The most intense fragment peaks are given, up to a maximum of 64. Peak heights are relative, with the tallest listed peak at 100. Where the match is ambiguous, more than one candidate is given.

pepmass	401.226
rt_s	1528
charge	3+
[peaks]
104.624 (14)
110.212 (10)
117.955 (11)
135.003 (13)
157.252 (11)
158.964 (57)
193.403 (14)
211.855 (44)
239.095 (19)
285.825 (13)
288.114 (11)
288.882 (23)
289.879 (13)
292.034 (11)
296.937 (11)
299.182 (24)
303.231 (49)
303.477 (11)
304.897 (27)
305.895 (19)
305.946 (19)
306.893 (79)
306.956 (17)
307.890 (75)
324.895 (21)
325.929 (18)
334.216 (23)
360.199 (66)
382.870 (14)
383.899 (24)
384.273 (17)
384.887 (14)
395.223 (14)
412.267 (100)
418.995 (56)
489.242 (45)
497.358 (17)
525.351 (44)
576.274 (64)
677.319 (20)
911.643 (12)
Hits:
1) RAAILTSEGQR: 99%
Modified residues: none | Elemental formula: C49H88N18O17 | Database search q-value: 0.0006 | From protein: Uncharacterized protein slr1128 (slr1128, P72655) | Observed mass: 1200.656 Da | Residues whose order the peaks leave open: R1-A3, G9-R11
Fragment matches:
mz,ion
412.267,b4
360.199,y3
576.274,y5
489.242,y4
525.351,b5
299.182,b3
677.319,y6
384.273,a4
497.358,a5
395.223,precursor-H2O 3+

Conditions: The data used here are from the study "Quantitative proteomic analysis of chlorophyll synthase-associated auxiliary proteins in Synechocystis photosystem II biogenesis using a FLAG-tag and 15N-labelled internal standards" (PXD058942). Taxonomy: Synechocystis sp. PCC 6803. Sample conditions: strain: FLAG-ChlG/ΔchlG/ΔhliC; genotype: FLAG-tagged ChlG, chlG deletion, hliC knockout; material: thylakoid membranes; treatment: high light (300 µmol photons m-2 s-1); time: 2 h high light; medium: BG11; extract: anti-FLAG pulldown of FLAG-ChlG complexes. The proteins underwent trypsin digestion. Measurements were performed with Q Exactive HF as the instrument.